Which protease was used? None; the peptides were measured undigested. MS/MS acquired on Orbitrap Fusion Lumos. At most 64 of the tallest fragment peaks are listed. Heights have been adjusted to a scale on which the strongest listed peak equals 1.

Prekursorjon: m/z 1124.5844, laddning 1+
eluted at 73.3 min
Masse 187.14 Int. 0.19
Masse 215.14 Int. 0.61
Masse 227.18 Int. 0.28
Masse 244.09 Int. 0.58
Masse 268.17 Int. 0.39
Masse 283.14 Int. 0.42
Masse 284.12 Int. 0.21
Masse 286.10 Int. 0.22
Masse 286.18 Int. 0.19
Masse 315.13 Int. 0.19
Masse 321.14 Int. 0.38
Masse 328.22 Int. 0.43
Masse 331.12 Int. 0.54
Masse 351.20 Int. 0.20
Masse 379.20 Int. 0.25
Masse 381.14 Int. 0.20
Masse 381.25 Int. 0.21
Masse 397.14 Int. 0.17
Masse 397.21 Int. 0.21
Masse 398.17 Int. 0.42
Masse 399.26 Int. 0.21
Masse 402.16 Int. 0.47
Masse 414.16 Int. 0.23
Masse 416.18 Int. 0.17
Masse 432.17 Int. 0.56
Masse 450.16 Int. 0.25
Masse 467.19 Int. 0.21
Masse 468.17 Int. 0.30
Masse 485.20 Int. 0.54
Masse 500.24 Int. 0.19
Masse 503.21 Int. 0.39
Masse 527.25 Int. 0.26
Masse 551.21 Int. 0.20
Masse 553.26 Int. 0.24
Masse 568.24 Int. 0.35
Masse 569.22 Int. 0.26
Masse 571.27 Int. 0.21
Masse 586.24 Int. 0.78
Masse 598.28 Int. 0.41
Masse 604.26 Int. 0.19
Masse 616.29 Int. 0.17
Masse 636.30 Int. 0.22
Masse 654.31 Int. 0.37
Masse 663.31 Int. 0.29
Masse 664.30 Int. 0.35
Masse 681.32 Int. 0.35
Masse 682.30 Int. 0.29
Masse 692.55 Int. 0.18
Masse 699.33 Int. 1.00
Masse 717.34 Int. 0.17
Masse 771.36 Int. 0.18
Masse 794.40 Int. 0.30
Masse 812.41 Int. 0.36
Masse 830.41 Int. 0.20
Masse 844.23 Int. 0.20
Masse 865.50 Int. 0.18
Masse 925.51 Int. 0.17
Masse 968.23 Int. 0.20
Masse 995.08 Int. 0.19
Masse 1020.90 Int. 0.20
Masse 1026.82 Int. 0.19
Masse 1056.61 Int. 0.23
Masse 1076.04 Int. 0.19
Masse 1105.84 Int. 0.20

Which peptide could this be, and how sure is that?
TSDQATLLLY
P(correct): 99%

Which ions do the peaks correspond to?
268.17 int ATL-H2O
286.18 int ATL
315.13 int DQA
328.22 int TLL
331.12 int SDQ
399.26 int ATLL
402.16 int SDQA
416.18 int DQAT
432.17 b4
485.20 b5-H2O
503.21 b5
586.24 b6-H2O
604.26 b6
699.33 b7-H2O
717.34 b7
812.41 b8-H2O
925.51 b9-H2O

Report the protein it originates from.
Dymeclin (DYM, Q7RTS9), residues 344 to 353.

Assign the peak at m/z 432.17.
Peak m/z 432.17 -> b4: the first 4 residues (TSDQ), charge 1+.

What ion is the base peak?
m/z 699.33 corresponds to b7-H2O, i.e. the first 7 residues (TSDQATL), charge 1+ after loss of water.